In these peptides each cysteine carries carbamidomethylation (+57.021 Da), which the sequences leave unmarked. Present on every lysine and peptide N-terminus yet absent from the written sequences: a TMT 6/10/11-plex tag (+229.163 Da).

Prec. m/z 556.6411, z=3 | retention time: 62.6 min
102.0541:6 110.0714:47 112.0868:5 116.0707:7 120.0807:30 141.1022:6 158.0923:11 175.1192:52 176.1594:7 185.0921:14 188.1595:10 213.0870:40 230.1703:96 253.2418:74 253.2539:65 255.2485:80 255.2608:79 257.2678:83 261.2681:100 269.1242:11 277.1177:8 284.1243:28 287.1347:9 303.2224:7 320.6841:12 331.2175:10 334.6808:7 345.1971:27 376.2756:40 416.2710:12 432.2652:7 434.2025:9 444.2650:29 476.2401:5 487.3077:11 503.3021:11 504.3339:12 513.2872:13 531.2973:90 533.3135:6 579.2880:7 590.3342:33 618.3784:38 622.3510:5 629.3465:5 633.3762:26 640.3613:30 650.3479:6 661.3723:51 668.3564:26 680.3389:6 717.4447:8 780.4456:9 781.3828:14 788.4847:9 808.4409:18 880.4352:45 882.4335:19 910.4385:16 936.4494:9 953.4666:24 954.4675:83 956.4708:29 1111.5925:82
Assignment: DVSHPDAVNQK
Est. probability: 99%
Competing matches: none
PTMs: only the fixed ones | Molecular formula: C66[13C]8H120N18[15N]2O23 | Calculated monoisotopic mass: 1666.9044 Da | Error: -1.8 ppm | Cleavages seen: 9 of 10 | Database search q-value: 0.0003 | Protein: Hflx-type G domain-containing protein (MGAL_10B069252, A0A8B6EY96) | Residues whose order the peaks leave open: P5-D6
Fragment matches: y1 (376.2756), y2 (504.3339), y3 (618.3784), y4 (717.4447), y5 (788.4847), b1 (345.1971), b2 (444.2650), b3 (531.2973), b4 (668.3564), b4^2+ (334.6808), b6 (880.4352), b7^2+ (476.2401), y2-NH3 (487.3077), b3-H2O (513.2872), b4-H2O (650.3479), a2 (416.2710), a3 (503.3021), a4 (640.3613), int(PDA) (284.1243), imm H (110.0714), tag ion (230.1703)
Further peaks fit a co-eluting peptide: TTTGAFER [z=2] - y1 (175.1192), b2 (432.2652), b3 (533.3135), y5 (579.2880), b4 (590.3342), b5 (661.3723), y6 (680.3389), y7 (781.3828), b6 (808.4409)

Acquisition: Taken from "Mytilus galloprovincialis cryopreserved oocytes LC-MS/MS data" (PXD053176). The sample was obtained from Mytilus galloprovincialis. The protease here was trypsin. Instrument of acquisition: LTQ Orbitrap Elite.